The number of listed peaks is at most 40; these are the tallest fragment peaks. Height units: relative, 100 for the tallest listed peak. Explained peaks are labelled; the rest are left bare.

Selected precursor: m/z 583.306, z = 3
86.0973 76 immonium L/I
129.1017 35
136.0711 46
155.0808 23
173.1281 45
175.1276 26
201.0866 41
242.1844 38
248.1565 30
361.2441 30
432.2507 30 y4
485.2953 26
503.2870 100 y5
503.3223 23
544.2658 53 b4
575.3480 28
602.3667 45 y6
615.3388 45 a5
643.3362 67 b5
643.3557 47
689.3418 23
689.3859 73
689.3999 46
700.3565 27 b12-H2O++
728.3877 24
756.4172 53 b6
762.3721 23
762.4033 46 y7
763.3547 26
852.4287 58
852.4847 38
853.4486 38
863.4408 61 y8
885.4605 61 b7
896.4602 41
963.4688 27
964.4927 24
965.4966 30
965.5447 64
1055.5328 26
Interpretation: RQMQVLETC[Carbamidomethyl]VATVGR
Probability: 99%
Other contenders: none
Mods: carbamidomethylation on C9 | Elemental formula: C71H126N24O23S2 | Share of listed intensity explained: 40% | Bond coverage: 8 of 14 | From protein: Large ribosomal subunit protein uL2m (MRPL2, Q5T653) | Residues: 232-246 | Organism: Homo sapiens | Neutral mass: 1746.896 Da | Order taken from the database: R1-Q4, T12-R15

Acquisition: Organism of origin: Homo sapiens. Sample details: material: induced pluripotent stem cells; strain: 32R1-P32. Protease: trypsin. Acquisition was done on TripleTOF 5600.